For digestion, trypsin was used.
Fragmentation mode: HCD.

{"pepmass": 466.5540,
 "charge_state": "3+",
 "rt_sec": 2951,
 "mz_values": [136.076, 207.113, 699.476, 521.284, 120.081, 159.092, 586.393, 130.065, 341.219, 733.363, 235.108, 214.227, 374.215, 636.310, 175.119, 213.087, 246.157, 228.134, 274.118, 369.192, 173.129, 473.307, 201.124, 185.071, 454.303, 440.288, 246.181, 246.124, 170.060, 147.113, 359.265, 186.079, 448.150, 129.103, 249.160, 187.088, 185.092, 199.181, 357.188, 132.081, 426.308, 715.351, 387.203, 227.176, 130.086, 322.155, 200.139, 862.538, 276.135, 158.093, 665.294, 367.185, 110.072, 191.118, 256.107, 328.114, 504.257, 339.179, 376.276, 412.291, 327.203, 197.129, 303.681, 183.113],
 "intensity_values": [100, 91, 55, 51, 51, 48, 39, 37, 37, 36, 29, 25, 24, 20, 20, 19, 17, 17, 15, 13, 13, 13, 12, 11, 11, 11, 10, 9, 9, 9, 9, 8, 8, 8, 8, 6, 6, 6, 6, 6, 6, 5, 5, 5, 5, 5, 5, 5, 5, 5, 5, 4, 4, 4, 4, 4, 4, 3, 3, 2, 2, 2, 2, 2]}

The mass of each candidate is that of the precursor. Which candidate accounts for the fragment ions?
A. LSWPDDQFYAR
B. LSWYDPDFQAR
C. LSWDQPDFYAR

Final answer: B, LSWYDPDFQAR. Count the b and y ions that match: 4 for A, 10 for B and 4 for C.

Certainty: confident
Marked peaks:
immonium F	120.081
immonium Y	136.076
y1-NH3	158.093
immonium W	159.092
a2	173.129
y1	175.119
b2-H2O	183.113
int DP-CO	185.092
b2	201.124
int DP	213.087
int SW-CO	246.124
y2	246.157
int SW-H2O	256.107
int SW	274.118
int FQ	276.135
int DPD	328.114
y3-NH3	357.188
y6++	367.185
b3-H2O	369.192
y3	374.215
b3	387.203
y4-NH3	504.257
y4	521.284
y5	636.310
b5	665.294
y6-H2O	715.351
y6	733.363
Probably co-isolated: AYILNLVK, 2+, precursor 467.29. Ions: y1 147.113, b2 235.108, y2 246.181, y3 359.265, y4 473.307, y5 586.393, y6 699.476, y7 862.538